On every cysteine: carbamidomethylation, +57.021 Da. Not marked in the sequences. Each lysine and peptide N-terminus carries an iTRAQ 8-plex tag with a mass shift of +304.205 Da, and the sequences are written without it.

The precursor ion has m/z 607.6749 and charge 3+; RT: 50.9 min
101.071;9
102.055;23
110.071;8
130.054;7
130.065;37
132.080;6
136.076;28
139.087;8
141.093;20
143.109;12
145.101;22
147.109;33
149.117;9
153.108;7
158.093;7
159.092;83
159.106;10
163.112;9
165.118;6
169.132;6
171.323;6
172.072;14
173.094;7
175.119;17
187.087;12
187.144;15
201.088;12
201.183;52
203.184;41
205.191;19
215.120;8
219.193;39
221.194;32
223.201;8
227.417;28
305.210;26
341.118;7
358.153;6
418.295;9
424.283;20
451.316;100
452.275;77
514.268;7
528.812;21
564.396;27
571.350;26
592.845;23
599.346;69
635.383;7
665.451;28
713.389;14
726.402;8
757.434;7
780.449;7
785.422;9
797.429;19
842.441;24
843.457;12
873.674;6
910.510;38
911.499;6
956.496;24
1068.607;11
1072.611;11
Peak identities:
451.316,y1
159.092,immonium W
452.275,b1
599.346,b2
665.451,y3
564.396,y2
305.210,whole tag
571.350,a2
956.496,b5
842.441,b4
102.055,immonium E
424.283,a1
785.422,b3
757.434,a3
Top hit: FFWGNAETLK
Estimated confidence: very strong, 99%
Modified residues: only the fixed ones | Theoretical neutral mass: 1820.0082 Da | Precursor mass error: -2.9 ppm | Matched intensity: 42% | Cleavages seen: 8 of 9 | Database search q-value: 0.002

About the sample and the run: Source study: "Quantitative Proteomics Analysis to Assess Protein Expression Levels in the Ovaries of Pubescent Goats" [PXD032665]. The sample comes from Capra hircus. The sample: strain: Anhui white goat; material: ovary; itraq mix: prepubertal and pubertal ovaries. Digestion protease: trypsin. Acquired on Q Exactive HF.